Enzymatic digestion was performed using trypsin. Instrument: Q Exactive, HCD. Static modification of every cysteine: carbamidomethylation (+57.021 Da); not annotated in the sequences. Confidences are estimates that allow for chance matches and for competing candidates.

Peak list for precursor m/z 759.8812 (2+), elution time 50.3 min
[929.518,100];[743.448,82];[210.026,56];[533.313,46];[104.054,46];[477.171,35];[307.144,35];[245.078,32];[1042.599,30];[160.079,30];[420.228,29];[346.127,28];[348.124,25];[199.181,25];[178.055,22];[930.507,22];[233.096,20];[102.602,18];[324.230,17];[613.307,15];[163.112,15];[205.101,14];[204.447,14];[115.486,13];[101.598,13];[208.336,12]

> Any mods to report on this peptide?
None.

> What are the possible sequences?
MTDEIGEPILLCK
Est. probability: 99%

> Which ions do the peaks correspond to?
307.144 [y2], 420.228 [y3], 533.313 [y4], 743.448 [y6], 929.518 [y8], 1042.599 [y9], 233.096 [b2], 348.124 [b3], 477.171 [b4], 205.101 [a2], 245.078 [internal-DE], 324.230 [internal-PIL], 346.127 [internal-TDE], 104.054 [M immonium]

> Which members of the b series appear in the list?
b2, b3 and b4.

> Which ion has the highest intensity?
The ion at m/z 929.518 is y8, corresponding to the last 8 residues (GEPILLCK), charge 1+.

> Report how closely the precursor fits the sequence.
Against the calculated m/z of 759.8808, the error is +0.6 ppm.